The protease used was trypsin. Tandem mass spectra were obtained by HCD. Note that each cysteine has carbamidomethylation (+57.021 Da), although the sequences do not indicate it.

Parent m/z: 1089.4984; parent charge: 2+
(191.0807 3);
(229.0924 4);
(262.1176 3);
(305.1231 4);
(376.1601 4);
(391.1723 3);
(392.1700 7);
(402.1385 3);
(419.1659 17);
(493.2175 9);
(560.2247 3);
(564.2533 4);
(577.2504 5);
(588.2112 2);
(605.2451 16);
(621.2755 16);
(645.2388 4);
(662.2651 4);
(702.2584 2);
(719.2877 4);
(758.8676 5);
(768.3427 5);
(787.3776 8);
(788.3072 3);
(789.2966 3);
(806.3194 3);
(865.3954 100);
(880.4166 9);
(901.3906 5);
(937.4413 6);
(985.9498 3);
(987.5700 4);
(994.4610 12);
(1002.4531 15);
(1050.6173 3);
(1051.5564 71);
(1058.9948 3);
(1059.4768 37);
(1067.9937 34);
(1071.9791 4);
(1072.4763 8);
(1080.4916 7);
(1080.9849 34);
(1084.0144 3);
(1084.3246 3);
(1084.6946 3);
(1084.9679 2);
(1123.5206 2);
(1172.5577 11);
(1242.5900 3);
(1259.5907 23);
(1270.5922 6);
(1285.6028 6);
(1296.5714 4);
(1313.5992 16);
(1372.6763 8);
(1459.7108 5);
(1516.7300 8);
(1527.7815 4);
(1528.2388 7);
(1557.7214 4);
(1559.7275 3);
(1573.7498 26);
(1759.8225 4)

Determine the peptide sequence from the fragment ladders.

The uncharged mass of the precursor at m/z 1089.4984 (2+) is 2176.982 Da.

With water plus a proton (19.018) as the starting point, the y ladder from the C-terminus reads:
y ion 392.1700: +373.1522 = a stretch of undetermined residues
y ion 493.2175: +101.0475 = T
y ion 564.2533: +71.0358 = A
y ion 621.2755: +57.0222 = G
y ion 768.3427: +147.0672 = F
y ion 865.3954: +97.0527 = P
y ion 1002.4531: +137.0577 = H
y ion 1059.4768: +57.0237 = G
y ion 1172.5577: +113.0809 = L/I
y ion 1259.5907: +87.0330 = S
y ion 1372.6763: +113.0856 = L/I
y ion 1459.7108: +87.0345 = S
y ion 1516.7300: +57.0192 = G
y ion 1573.7498: +57.0198 = G
y ion 1759.8225: +186.0727 = W
Delta mass, final y ion to intact peptide (MH+): 418.17 = a stretch of undetermined residues

For the b series, read from the N-terminus and start from a proton (1.007):
b1 191.0807: +190.0734 = F with the terminal +43.01
b2 305.1231: +114.0424 = N
b3 419.1659: +114.0428 = N
b4 605.2451: +186.0792 = W
b5 662.2651: +57.0200 = G
b6 719.2877: +57.0226 = G
b7 806.3194: +87.0317 = S
b ion 1313.5992: +507.2798 = a stretch of undetermined residues
b ion 1557.7214: +244.1222 = perhaps F + P, or L/I + M (order unknown)

Putting the steps together: (+43.01)-FNNWGGSLSLGHPFGAT<gap 373.1522>. This is not a full sequence. Leu and Ile weigh the same, so both are written L.

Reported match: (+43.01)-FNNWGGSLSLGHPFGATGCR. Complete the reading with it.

373.1522: GC(+57.02)R, 373.153 by calculation
Its calculated mass is 2176.986 Da, and the precursor gives 2176.982.

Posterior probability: 99%
Explained peaks: y3 392.1700, y4 493.2175, y5 564.2533, y6 621.2755, y7 768.3427, y8 865.3954, y9 1002.4531, y10 1059.4768, y11 1172.5577, y12 1259.5907, y13 1372.6763, y14 1459.7108, y15 1516.7300, y15++ 758.8676, y16 1573.7498, y16++ 787.3776, y17 1759.8225, y17++ 880.4166, y18++ 937.4413, y19++ 994.4610, b1 191.0807, b2 305.1231, b3 419.1659, b4 605.2451, b5 662.2651, b6 719.2877, b7 806.3194, b12 1313.5992, b14 1557.7214, y19-NH3++ 985.9498, b3-NH3 402.1385, b5-NH3 645.2388, b6-NH3 702.2584, b7-H2O 788.3072, b7-NH3 789.2966, b8-H2O 901.3906, b12-NH3 1296.5714, a3 391.1723, a4 577.2504, a12 1285.6028, parent-H2O++ 1080.4916, parent-NH3++ 1080.9849, internal NN 229.0924